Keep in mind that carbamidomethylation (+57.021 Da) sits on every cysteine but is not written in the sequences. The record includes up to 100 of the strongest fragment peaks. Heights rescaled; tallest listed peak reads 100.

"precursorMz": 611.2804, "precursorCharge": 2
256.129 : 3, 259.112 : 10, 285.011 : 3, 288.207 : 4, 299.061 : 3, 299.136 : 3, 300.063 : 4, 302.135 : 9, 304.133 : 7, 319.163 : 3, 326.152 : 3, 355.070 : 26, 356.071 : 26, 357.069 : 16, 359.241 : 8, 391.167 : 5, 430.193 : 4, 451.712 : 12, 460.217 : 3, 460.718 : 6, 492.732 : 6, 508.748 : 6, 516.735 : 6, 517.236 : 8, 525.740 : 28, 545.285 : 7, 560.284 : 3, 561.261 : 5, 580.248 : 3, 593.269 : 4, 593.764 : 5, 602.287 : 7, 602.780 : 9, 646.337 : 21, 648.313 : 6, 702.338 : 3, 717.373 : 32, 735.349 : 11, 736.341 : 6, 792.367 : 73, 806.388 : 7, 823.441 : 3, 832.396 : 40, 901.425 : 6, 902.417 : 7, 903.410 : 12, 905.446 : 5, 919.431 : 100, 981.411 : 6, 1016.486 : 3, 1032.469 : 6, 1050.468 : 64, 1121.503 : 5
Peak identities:
y2 +IR: 288.207
y3 +A: 359.241
y5 +CE: 648.313
y6 +S: 735.349
y7 +G: 792.367
y8(2+) +Q: 460.718
b3 +SDV: 302.135
b4 +Q: 430.193
y8-H2O: 902.417
y8-NH3: 903.410
y8-H2O(2+): 451.712
What it could be: {"SDVQGSCEAIR": 0.99}
Molecular formula: C47H80N16O20S
Calculated mass: 1220.5456 Da
Explained intensity: 22%
Bond coverage: 6 of 10
Precursor neutral mass: 1220.546 Da

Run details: enzyme=trypsin. Which instrument and fragmentation? Orbitrap Exploris 480 and HCD.